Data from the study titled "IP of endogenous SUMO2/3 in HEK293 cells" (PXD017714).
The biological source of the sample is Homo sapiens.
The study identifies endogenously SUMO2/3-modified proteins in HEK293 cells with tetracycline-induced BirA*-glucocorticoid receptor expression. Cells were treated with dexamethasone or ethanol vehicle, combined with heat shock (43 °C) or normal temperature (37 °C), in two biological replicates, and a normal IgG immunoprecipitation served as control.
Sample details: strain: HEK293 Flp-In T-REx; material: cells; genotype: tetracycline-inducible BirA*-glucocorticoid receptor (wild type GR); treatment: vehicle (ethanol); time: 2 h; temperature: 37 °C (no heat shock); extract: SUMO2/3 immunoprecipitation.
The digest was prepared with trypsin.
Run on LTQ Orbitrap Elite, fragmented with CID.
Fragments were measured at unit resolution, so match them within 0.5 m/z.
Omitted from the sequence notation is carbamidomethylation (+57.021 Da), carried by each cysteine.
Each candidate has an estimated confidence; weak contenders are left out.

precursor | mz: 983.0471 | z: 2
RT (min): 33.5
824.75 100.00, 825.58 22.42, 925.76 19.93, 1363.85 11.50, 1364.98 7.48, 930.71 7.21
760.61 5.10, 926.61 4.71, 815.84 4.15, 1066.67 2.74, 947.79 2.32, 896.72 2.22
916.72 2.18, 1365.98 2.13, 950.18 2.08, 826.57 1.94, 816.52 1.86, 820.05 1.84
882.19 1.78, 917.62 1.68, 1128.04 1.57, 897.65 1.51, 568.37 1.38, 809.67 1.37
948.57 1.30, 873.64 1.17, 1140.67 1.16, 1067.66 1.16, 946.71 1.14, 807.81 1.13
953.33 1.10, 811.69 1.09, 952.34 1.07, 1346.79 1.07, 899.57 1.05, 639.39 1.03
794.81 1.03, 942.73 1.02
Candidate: DSDKRPSLGLAPGGLAVVGR
Probability: 0.90
Modifications: none; Chemical formula: C84H145N27O27; Intensity explained: 68%; Bond coverage: 6 of 19; Source protein: Protein Wiz (WIZ, O95785); Organism: Homo sapiens; Neutral mass: 1964.080 Da; Order taken from the database: S2-D3, P6-L8, G9-L10, A11-R20
Fragment annotation:
* 824.75 = y17(2+)
* 925.76 = y19(2+)
* 1363.85 = y15
* 1364.98 = y15 M+1
* 760.61 = y16(2+)
* 1066.67 = y12
* 896.72 = y10
* 916.72 = y19-H2O(2+)
* 897.65 = y10 M+1
* 1067.66 = y12 M+1